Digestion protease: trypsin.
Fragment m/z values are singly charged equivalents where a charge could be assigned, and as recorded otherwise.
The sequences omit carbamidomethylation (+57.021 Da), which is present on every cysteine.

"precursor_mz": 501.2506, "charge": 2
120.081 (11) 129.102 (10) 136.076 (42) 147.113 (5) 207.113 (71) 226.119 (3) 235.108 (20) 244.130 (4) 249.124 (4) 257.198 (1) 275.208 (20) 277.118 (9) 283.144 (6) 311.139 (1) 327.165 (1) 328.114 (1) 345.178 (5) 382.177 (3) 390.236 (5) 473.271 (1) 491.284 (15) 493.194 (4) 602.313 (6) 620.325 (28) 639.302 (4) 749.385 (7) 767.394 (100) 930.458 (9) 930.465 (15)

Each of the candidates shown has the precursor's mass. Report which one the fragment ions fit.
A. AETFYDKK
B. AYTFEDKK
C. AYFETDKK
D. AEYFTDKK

AYFETDKK (C). Ion matches (b and y): 4 for A, 6 for B, 9 for C and 5 for D.

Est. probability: 0.99
What each peak is: 147.11 -> y1; 275.21 -> y2; 390.24 -> y3; 491.28 -> y4; 620.33 -> y5; 767.39 -> y6; 930.46 -> y7; 235.11 -> b2; 382.18 -> b3; 129.10 -> y1-H2O; 257.20 -> y2-H2O; 473.27 -> y4-H2O; 602.31 -> y5-H2O; 749.39 -> y6-H2O; 207.11 -> a2; 244.13 -> internal-DK; 249.12 -> internal-FE-CO; 277.12 -> internal-FE; 283.14 -> internal-YF-CO; 311.14 -> internal-YF; 327.17 -> internal-TDK-H2O; 345.18 -> internal-TDK; 493.19 -> internal-FETD; 120.08 -> Imm-F; 136.08 -> Imm-Y